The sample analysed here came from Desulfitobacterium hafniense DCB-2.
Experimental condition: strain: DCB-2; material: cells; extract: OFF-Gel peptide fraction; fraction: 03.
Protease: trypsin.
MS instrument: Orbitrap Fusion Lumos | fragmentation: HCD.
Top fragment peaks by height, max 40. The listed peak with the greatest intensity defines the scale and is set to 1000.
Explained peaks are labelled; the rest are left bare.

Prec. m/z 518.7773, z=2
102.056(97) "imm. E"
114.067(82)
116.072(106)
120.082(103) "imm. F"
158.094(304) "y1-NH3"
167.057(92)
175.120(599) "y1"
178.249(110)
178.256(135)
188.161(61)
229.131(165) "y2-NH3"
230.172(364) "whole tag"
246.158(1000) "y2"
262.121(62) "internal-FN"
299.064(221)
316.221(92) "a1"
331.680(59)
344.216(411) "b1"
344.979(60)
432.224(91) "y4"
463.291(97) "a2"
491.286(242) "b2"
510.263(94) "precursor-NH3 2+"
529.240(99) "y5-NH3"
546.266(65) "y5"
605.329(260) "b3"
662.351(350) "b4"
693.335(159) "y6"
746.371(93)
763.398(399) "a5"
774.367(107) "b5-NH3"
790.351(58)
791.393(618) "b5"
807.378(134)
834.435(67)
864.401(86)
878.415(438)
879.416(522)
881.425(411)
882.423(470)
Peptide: [+229.1629]-NFNGEAR
Confidence: very strong, 99%
Runners-up: none found
Elemental formula: C41[13C]4H70N13[15N]O14; Precursor error: +9.6 ppm; Share of listed intensity explained: 64%; From protein: Small ribosomal subunit protein bS6 (rpsF, B8G0J4); Location: 64-70